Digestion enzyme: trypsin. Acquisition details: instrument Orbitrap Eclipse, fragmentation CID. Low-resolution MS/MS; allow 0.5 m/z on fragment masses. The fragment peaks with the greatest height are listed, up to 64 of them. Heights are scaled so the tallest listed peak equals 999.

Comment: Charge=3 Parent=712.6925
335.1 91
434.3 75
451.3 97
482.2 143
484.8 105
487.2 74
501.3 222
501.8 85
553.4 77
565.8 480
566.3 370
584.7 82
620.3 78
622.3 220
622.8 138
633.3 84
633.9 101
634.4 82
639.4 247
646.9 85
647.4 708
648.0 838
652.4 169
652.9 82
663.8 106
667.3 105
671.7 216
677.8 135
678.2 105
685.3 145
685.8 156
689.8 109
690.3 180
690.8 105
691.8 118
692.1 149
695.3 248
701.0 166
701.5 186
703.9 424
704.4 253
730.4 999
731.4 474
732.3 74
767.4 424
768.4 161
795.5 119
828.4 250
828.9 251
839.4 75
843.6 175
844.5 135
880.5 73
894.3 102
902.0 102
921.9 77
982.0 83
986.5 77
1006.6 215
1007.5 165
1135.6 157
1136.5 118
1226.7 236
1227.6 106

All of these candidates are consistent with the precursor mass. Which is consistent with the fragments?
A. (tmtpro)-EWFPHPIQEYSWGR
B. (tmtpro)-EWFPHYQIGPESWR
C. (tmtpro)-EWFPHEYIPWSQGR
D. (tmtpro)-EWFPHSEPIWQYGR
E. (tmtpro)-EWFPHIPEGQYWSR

Choice C ((tmtpro)-EWFPHEYIPWSQGR). Matched b and y fragment ions: 7 for A, 11 for B, 13 for C, 6 for D and 7 for E.

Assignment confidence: confident
Ions assigned: 434.3 -> b1 | 501.3 -> b5²⁺ | 565.8 -> b6²⁺ | 620.3 -> b2 | 633.3 -> y5 | 647.4 -> b7²⁺ | 685.8 -> y11²⁺ | 703.9 -> b8²⁺ | 730.4 -> y6 | 731.4 -> y6 iso1 | 767.4 -> b3 | 768.4 -> b3 iso1 | 1006.6 -> y8 | 1007.5 -> y8 iso1 | 1135.6 -> y9 | 1136.5 -> y9 iso1